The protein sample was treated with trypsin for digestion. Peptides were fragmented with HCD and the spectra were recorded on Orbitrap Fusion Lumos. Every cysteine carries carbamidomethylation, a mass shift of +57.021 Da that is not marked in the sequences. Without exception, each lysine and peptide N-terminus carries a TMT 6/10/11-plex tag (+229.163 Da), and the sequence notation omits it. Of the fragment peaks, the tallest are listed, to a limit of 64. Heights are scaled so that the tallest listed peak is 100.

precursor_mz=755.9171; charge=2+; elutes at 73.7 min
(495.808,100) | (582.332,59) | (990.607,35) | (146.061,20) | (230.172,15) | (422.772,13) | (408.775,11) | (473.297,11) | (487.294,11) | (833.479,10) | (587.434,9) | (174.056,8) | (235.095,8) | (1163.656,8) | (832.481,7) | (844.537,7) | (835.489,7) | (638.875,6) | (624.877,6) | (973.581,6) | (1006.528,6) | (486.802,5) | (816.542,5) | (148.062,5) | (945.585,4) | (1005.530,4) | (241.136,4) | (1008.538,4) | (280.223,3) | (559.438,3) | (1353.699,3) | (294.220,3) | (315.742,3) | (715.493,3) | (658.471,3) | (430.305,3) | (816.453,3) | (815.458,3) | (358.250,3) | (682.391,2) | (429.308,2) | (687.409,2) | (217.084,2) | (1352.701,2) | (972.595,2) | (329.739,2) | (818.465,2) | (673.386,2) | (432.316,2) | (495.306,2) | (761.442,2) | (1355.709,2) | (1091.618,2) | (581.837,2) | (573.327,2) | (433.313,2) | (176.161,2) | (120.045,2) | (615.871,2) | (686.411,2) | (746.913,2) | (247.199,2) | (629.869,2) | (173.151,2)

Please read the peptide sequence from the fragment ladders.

The neutral mass of the precursor (m/z 755.9171, 2+) is 1509.820 Da.

Take a proton (1.007) as the start and read the b series from the N-terminus:
b1 587.434: +586.427 = K(+229.16) with the terminal +229.16
b2 658.471: +71.037 = A
b3 715.493: +57.022 = G
b4 844.537: +129.044 = E
b5 973.581: +129.044 = E
b6 1163.656: +190.075 = W(+3.99)
Going from the last b ion to the whole peptide (MH+ minus water): 329.16 = an unread stretch

Putting the steps together: KAGEEW[+3.9949](329.16 Da). This is not a full sequence.

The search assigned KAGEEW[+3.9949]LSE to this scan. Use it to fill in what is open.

329.16: LSE, 329.159 by calculation
The whole peptide comes to 1509.808 Da, against 1509.820 measured.

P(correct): 0.90
Ion assignments:
148.062  y1
217.084  y2-H2O
230.172  intact tag
235.095  y2
422.772  b4(2+)
487.294  b5(2+)
559.438  a1
573.327  b6-H2O(2+)
582.332  b6(2+)
587.434  b1
629.869  b7-H2O(2+)
638.875  b7(2+)
658.471  b2
673.386  b8-H2O(2+)
682.391  b8(2+)
715.493  b3
746.913  p-H2O(2+)
816.542  a4
844.537  b4
945.585  a5
973.581  b5
1163.656  b6